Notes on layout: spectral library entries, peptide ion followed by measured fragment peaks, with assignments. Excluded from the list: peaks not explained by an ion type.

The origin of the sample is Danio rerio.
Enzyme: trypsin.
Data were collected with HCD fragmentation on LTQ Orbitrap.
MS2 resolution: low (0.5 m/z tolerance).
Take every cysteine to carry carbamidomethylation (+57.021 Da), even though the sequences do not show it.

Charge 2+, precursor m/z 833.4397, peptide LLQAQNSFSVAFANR
1112.51 : 100.0 y10
1311.63 : 86.4 y12
355.12 : 57.0 b3
1240.59 : 53.9 y11
911.43 : 46.6 y8
578.36 : 39.2 y5
1312.59 : 37.8 y12 iso1
764.34 : 34.4 y7
998.44 : 34.3 y9
227.17 : 31.4 b2
711.48 : 31.4 y13-H2O++
199.25 : 30.4 a2
1241.62 : 28.3 y11 iso1
1113.55 : 27.1 y10 iso1
720.56 : 25.0 y13++
999.44 : 21.7 y9 iso1
360.16 : 19.0 y3
677.32 : 16.6 y6
765.53 : 14.6 y7 iso1
912.44 : 14.3 y8 iso1
Assignment confidence: very high, 99%